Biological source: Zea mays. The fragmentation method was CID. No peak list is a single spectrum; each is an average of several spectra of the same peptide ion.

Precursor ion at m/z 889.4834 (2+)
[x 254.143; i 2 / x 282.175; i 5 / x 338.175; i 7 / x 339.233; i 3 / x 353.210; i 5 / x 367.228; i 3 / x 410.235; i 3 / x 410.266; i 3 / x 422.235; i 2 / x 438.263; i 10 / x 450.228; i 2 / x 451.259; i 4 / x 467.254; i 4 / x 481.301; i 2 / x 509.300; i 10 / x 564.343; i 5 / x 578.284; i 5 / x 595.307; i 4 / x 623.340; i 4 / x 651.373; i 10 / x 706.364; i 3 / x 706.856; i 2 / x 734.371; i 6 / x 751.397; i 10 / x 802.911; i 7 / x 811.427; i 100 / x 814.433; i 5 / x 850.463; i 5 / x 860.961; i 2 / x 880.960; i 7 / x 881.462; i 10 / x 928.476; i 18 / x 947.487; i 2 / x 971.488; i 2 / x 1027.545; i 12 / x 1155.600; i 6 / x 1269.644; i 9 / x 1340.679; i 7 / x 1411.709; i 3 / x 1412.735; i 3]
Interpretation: GVPLAANQVNYSLIYR (high, 99%)
Modified residues: none; Molecular formula: C81H128N22O23; Intensity explained: 96%; Backbone bonds with an ion: 14 of 15; Residues whose order the peaks leave open: Y15-R16
Peak identities: 254.143 = b3, 282.175 = internal PLA, 338.175 = y2, 339.233 = a4, 353.210 = internal PLAA, 367.228 = b4, 410.266 = a5, 438.263 = b5, 451.259 = y3, 467.254 = internal PLAAN, 481.301 = a6, 509.300 = b6, 564.343 = y4, 595.307 = internal PLAANQ, 623.340 = b7, 651.373 = y5, 706.364 = y12++, 706.856 = y12++ isotope, 734.371 = b8-NH3, 751.397 = b8, 802.911 = y14-NH3++, 811.427 = y14++, 814.433 = y6, 850.463 = b9, 860.961 = y15++, 880.960 = precursor-NH3++, 881.462 = precursor-NH3++ isotope, 928.476 = y7, 947.487 = b10-NH3, 1027.545 = y8, 1155.600 = y9, 1269.644 = y10, 1340.679 = y11, 1411.709 = y12, 1412.735 = y12 isotope